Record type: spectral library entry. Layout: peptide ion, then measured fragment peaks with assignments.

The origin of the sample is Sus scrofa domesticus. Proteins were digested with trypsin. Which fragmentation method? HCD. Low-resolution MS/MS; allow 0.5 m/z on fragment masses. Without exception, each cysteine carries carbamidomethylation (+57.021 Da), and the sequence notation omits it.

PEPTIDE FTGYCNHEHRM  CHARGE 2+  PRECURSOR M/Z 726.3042
652.9	1.00 <y10++>
602.4	0.97 <y9++>
443.2	0.82 <y3>
1203.5	0.78 <y9>
983.4	0.58 <y7>
709.3	0.55 <y5>
717.9	0.51
660.8	0.49
221.2	0.47 <a2>
306.1	0.42 <y2 or b3>
572.3	0.42 <y4>
717.1	0.42 <prec-H2O++>
176.2	0.41
823.3	0.40 <y6>
288.2	0.38 <b3-H2O or y2-H2O>
651.9	0.33 <b10++>
708.4	0.33
573.7	0.29 <y8++ or b9++>
249.2	0.26 <b2>
593.5	0.25
136.1	0.25 <immonium Y>
643.5	0.25
1146.4	0.24 <y8 or b9>
492.3	0.24 <y7++>
441.1	0.24
644.3	0.21
1009.4	0.20 <b8>
536.9	0.18
231.1	0.18 <b2-H2O>
984.4	0.17 <y7 isotope>
662.4	0.16
699.5	0.16
175.2	0.15
603.9	0.15
1204.5	0.15 <y9 isotope>
613.3	0.15
880.3	0.14 <b7>
806.4	0.14
1186.5	0.14
587.2	0.12
129.1	0.12
824.5	0.12 <y6 isotope>
578.5	0.12
691.0	0.12
381.2	0.12
789.5	0.11
649.4	0.11
663.3	0.11
120.2	0.11
684.0	0.11
289.2	0.11
423.2	0.11
255.2	0.11
678.5	0.11
852.4	0.11 <a7>
966.4	0.11 <y7-NH3>
193.1	0.10
710.4	0.10 <y5 isotope>
412.1	0.10 <y6++>
312.2	0.10
1072.5	0.10
629.1	0.10 <b5>
673.3	0.10
698.4	0.10
Estimated confidence: almost certain

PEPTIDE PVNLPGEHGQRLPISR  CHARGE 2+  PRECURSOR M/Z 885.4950
877.2	1.00
876.4	0.97 <prec-H2O++>
311.2	0.38 <b3>
1329.8	0.32 <y12-NH3>
776.5	0.32
129.1	0.29
867.4	0.27
244.1	0.27 <y2-H2O>
175.1	0.25 <y1>
839.4	0.24
186.1	0.23
864.6	0.22
138.0	0.22
855.6	0.21
245.2	0.21
863.4	0.21
204.1	0.19
1185.6	0.18 <b11>
868.4	0.17
665.4	0.17
798.3	0.17
847.9	0.16
396.2	0.16 <a4>
673.9	0.16 <y12++>
532.3	0.15 <y9++>
1063.7	0.14 <y9>
807.1	0.14
767.5	0.14
770.4	0.13
1113.7	0.13
825.1	0.13
297.3	0.13
661.0	0.13
1346.8	0.13 <y12>
721.9	0.13
836.5	0.12
1286.4	0.12
1229.8	0.12
200.1	0.12
424.4	0.12 <b4>
168.0	0.12
1114.6	0.12
315.3	0.12
501.3	0.12
859.2	0.11
144.1	0.11
472.4	0.11 <y4>
657.3	0.11
775.7	0.11
1025.1	0.11
510.4	0.11
455.0	0.11
795.4	0.11
521.3	0.10 <b5>
629.2	0.10
744.7	0.10
585.3	0.10 <y5>
169.2	0.10
343.0	0.10
793.8	0.10
478.6	0.10
1001.5	0.10
796.4	0.10
728.1	0.10
Estimated confidence: almost certain

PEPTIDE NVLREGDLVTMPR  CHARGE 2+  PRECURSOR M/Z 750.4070
716.4	1.00 <y6>
784.3	0.68 <b7>
255.2	0.56 <y2-NH3>
741.9	0.54
210.0	0.32
1017.5	0.31 <y9>
186.2	0.31 <a2>
1011.6	0.30
449.3	0.30 <b8++>
1269.7	0.30 <y11-NH3>
214.1	0.29 <b2>
1228.6	0.28 <b11>
657.7	0.27
728.3	0.25
199.2	0.25
813.1	0.24
536.2	0.23
717.4	0.23 <y6 isotope>
996.6	0.20 <b9>
888.5	0.20 <y8>
720.4	0.20
513.5	0.19
603.3	0.18 <y5>
729.3	0.18
424.4	0.18
456.2	0.18
1097.5	0.18 <b10>
806.8	0.18
159.1	0.18
136.1	0.17
483.2	0.17 <b4>
855.4	0.17
187.1	0.17
687.6	0.17
725.2	0.17
540.2	0.16
272.2	0.16 <y2>
714.4	0.16
129.2	0.15
1200.7	0.15 <a11>
143.2	0.15
1079.5	0.15 <b10-H2O>
604.5	0.14
552.2	0.14
968.2	0.14
1015.5	0.14
933.4	0.14
752.8	0.14
327.1	0.14 <b3>
468.4	0.13
1054.6	0.13
758.7	0.13
203.1	0.13
1229.6	0.13 <b11 isotope>
526.6	0.13
732.1	0.13
1156.4	0.13
175.1	0.13 <y1>
467.5	0.13
814.1	0.13
614.7	0.13
419.4	0.12
366.2	0.12
1083.7	0.12
Estimated confidence: almost certain

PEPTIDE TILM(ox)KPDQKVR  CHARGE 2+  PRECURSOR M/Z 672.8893
641.0	1.00
742.4	0.92 <y6>
187.2	0.46 <a2>
870.5	0.31 <y7>
215.2	0.28 <b2>
565.9	0.28 <y9++>
136.1	0.26
534.0	0.25
456.3	0.21
743.4	0.21 <y6 isotope>
530.3	0.21 <y4>
175.2	0.19 <y1>
1130.7	0.18 <y9>
276.2	0.17
328.2	0.17 <b3>
1066.6	0.16
953.5	0.16
129.1	0.16
969.5	0.16
1017.6	0.15 <y8>
261.1	0.14
181.1	0.13
427.2	0.12
180.1	0.12
871.4	0.11 <y7 isotope>
509.3	0.11 <y8++>
470.2	0.11
310.2	0.10 <b3-H2O>
663.6	0.10
199.2	0.10
968.5	0.09
607.3	0.09
369.2	0.08
246.1	0.08
764.7	0.08
436.0	0.08 <y7++>
475.1	0.08 <b4>
557.3	0.08
654.5	0.08
487.1	0.08
666.2	0.08
642.1	0.08
544.1	0.07
212.1	0.07
402.2	0.07 <y3>
211.3	0.07
459.1	0.07
664.3	0.07
531.4	0.07 <y4 isotope>
471.2	0.07
655.2	0.07
457.3	0.06
608.2	0.06
389.2	0.06
771.4	0.06
1067.7	0.06
645.3	0.06 <y5>
1131.7	0.05 <y9 isotope>
304.3	0.05
954.6	0.05
526.3	0.05
485.4	0.05
744.3	0.05
488.3	0.05
Estimated confidence: almost certain

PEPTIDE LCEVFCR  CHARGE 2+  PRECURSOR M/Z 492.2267
710.3	1.00 <y5>
711.2	0.79
581.3	0.50 <y4>
131.1	0.50
870.3	0.48 <y6>
871.3	0.45
482.2	0.41 <y3>
582.2	0.29
274.1	0.27 <b2>
435.9	0.25 <y6++>
483.2	0.16
426.8	0.16 <y6-H2O++>
157.1	0.16 <y1-H2O>
290.1	0.15
246.2	0.15 <a2>
175.2	0.14 <y1>
403.2	0.13 <b3>
257.0	0.12
447.7	0.11
335.1	0.11 <y2>
457.3	0.11
199.2	0.11
318.2	0.10 <y2-NH3>
183.1	0.10
389.1	0.10
133.1	0.10
129.2	0.10
693.3	0.09 <y5-NH3>
275.2	0.09
692.3	0.08 <y5-H2O>
475.0	0.08
262.0	0.08
312.2	0.07
465.2	0.07 <y3-NH3>
404.2	0.07
244.2	0.07
674.4	0.07
484.0	0.06
487.1	0.06
456.1	0.05
661.5	0.05
324.2	0.05
372.0	0.05
308.0	0.05
626.4	0.05
384.5	0.05
313.0	0.05
132.1	0.05
458.2	0.05
390.2	0.05
325.2	0.05
240.1	0.05
282.0	0.05
258.1	0.05
201.1	0.05
712.0	0.05
473.9	0.05
665.8	0.05
460.5	0.05
212.1	0.04
402.0	0.04
497.2	0.04
270.2	0.04
291.1	0.04
Estimated confidence: almost certain